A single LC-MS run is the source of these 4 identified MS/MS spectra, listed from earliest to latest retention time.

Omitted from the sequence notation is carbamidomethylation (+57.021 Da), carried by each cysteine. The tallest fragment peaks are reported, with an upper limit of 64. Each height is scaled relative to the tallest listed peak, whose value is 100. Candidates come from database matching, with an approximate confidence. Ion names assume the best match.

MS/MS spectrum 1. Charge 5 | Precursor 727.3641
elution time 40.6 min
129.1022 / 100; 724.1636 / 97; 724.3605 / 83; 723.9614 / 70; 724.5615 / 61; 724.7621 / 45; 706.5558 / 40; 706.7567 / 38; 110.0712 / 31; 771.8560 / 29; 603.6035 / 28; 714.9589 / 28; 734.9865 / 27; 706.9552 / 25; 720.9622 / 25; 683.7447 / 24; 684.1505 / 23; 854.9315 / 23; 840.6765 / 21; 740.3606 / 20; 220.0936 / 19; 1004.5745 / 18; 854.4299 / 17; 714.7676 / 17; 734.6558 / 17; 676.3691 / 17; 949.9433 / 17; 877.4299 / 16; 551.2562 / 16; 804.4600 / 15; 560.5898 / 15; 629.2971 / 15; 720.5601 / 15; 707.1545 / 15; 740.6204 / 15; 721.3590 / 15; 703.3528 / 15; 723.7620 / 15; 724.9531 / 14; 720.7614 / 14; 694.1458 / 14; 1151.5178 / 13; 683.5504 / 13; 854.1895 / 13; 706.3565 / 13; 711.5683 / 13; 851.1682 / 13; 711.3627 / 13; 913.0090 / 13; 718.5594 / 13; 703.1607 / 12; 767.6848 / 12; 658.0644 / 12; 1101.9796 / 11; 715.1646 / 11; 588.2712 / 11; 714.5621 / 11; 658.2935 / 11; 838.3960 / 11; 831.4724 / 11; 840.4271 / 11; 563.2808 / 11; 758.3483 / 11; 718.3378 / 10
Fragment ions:
220.0936	y2
563.2808	y5
676.3691	y6
804.4600	y7
1004.5745	y9
831.4724	y15^2
913.0090	y16^2
588.2712	b11^2
771.8560	b14^2
560.5898	b15^3
603.6035	b16^3
734.6558	b19^3
767.6848	b20^3
723.7620	precursor-H2O^5
723.9614	precursor-NH3^5
110.0712	Imm-H
724.1636	precursor-NH3^5 M+1
724.3605	precursor-NH3^5 M+2
724.5615	precursor-NH3^5 M+3
734.9865	b19^3 M+1
Shortlist:
1. KM[Oxidation]SGNGRELGEYGFHEYTEVKTVTVKISQKNS, 90%
Explained intensity: 42%

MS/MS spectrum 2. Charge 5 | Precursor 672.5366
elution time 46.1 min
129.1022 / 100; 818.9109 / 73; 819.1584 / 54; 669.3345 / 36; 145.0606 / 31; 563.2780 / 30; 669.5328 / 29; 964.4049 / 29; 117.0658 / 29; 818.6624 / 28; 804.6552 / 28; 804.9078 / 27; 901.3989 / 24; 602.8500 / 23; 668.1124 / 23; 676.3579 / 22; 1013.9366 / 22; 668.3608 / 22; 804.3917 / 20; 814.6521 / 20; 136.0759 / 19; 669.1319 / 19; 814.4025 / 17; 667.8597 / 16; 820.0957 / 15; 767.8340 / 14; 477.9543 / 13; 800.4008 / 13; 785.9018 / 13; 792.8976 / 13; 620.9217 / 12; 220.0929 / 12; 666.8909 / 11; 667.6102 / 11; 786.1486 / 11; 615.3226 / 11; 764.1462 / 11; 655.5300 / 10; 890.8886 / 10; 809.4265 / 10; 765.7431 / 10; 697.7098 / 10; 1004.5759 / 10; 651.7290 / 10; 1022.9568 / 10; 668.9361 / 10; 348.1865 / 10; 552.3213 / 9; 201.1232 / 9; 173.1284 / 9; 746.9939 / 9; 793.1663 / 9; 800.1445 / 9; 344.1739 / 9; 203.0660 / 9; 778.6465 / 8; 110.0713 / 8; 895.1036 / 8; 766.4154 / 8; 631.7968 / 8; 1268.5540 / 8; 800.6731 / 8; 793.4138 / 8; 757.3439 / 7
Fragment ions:
220.0929	y2
348.1865	y3
563.2780	y5
676.3579	y6
1004.5759	y9
552.3213	y10^2
602.8500	y11^2
666.8909	y12^2
477.9543	y13^3
697.7098	y18^3
765.7431	y20^3
820.0957	y21^3
145.0606	b2
901.3989	b9
1268.5540	b12
767.8340	b14^2
964.4049	b17^2
1013.9366	b18^2
895.1036	b24^3
203.0660	y2-NH3
890.8886	b16-H2O^2
117.0658	a2
668.9361	precursor-H2O^5
669.1319	precursor-NH3^5
110.0713	Imm-H
136.0759	Imm-Y
669.3345	precursor-NH3^5 M+1
669.5328	precursor-NH3^5 M+2
Shortlist:
1. SGN[Deamidated]GRELGEYGFHEYTEVKTVTVKISQKNS, 90%
Explained intensity: 42%

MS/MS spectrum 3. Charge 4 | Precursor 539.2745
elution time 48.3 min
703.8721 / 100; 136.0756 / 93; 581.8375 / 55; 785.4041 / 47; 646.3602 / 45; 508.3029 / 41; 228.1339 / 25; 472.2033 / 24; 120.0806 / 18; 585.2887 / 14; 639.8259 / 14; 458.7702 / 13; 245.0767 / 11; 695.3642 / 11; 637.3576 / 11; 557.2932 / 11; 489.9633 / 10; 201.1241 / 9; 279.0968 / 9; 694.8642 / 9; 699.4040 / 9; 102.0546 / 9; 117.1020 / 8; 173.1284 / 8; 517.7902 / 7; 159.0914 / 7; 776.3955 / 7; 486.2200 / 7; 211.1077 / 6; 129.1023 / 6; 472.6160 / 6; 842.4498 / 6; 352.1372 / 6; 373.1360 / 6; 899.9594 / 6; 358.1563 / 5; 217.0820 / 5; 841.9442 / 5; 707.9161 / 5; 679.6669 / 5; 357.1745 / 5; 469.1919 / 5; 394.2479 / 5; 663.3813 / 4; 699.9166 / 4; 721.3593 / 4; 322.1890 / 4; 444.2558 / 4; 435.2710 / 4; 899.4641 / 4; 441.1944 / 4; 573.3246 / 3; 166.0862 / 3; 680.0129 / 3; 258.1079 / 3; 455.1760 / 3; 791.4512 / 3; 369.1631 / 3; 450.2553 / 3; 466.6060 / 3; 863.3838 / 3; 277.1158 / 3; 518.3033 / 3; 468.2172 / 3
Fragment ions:
394.2479	y7^2
458.7702	y8^2
508.3029	y9^2
581.8375	y10^2
646.3602	y11^2
703.8721	y12^2
785.4041	y13^2
841.9442	y14^2
899.4641	y15^2
228.1339	b2
357.1745	b3
472.2033	b4
585.2887	b5
863.3838	b7
129.1023	y1-H2O
201.1241	y2-NH3
450.2553	y8-NH3^2
573.3246	y10-NH3^2
637.3576	y11-H2O^2
694.8642	y12-H2O^2
695.3642	y12-NH3^2
776.3955	y13-H2O^2
211.1077	b2-NH3
455.1760	b4-NH3
557.2932	a5
217.0820	int. ED-CO
245.0767	int. ED
258.1079	int. QE
277.1158	int. EF
279.0968	int. YD
373.1360	int. QED
486.2200	int. QEDI
102.0546	Imm-E
120.0806	Imm-F
136.0756	Imm-Y
842.4498	y14^2 M+1
899.9594	y15^2 M+1
Shortlist:
1. VQEDIYDEFVERSVARAK, 99%
Explained intensity: 82%

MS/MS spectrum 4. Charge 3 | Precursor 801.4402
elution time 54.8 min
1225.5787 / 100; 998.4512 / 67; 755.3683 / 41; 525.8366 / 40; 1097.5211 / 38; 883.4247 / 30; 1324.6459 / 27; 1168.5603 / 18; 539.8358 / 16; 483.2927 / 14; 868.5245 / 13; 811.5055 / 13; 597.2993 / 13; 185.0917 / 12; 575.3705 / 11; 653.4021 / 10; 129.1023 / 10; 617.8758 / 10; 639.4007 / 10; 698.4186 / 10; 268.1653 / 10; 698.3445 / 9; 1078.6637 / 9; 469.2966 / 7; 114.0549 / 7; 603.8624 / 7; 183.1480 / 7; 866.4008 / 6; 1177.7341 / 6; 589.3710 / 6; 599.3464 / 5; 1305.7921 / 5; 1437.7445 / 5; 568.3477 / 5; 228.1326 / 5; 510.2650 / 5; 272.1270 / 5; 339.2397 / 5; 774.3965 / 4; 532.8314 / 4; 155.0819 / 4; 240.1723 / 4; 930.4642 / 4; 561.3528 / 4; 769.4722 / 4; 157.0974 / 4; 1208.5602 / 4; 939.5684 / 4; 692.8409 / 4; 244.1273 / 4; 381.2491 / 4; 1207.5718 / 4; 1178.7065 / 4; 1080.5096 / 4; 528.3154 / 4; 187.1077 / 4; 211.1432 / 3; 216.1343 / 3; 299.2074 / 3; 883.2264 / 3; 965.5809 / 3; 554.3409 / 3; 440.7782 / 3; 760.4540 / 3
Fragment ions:
510.2650	y4
597.2993	y5
698.3445	y6
755.3683	y7
883.4247	y8
998.4512	y9
1097.5211	y10
1168.5603	y11
1225.5787	y12
1324.6459	y13
1437.7445	y14
114.0549	b1
185.0917	b2
272.1270	b3
528.3154	b5
599.3464	b6
698.4186	b7
811.5055	b8
868.5245	b9
965.5809	b10
483.2927	b10^2
1078.6637	b11
539.8358	b11^2
1177.7341	b12
589.3710	b12^2
617.8758	b13^2
1305.7921	b14
653.4021	b14^2
760.4540	b16^2
866.4008	y8-NH3
1080.5096	y10-NH3
1207.5718	y12-H2O
1208.5602	y12-NH3
157.0974	a2
244.1273	a3
155.0819	int. GP
183.1480	int. PL-CO
211.1432	int. PL
216.1343	int. SK
228.1326	int. VGA
268.1653	int. LGP
299.2074	int. KAV
381.2491	int. LGPL
Shortlist:
1. [Acetyl]-AASKKAVLGPLVGAVDQGTSSTRF, 99%
Explained intensity: 80%

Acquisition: Sample origin: Homo sapiens. Ion dissociation was performed by HCD.